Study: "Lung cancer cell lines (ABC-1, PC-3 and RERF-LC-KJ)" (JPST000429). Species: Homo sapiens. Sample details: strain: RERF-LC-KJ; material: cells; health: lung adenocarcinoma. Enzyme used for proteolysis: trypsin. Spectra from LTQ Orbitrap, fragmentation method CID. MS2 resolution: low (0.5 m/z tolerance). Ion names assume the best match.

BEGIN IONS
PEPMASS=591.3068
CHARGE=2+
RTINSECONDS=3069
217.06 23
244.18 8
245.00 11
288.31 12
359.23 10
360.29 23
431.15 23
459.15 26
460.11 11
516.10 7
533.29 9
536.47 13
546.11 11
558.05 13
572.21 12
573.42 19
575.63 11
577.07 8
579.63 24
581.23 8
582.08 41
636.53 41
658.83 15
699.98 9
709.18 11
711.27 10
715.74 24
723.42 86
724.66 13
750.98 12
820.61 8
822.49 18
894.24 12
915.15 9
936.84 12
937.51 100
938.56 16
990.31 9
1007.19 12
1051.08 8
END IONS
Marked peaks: a2 = 217.06, b2 = 245.00, y2 = 288.31, y3 = 359.23, b3 = 360.29, a4 = 431.15, b4 = 459.15, b4 M+1 = 460.11, b5 = 546.11, p-H2O²⁺ = 582.08, y5 = 636.53, b6 = 709.18, y6 = 723.42, y7 = 822.49, y8 = 937.51, y8 M+1 = 938.56
Best candidate: MIDVSYNAIR
Certainty: almost certain
Modifications: none; Backbone bonds with an ion: 7 of 9; Protein match: Protein transport protein Sec24C (SEC24C, P53992)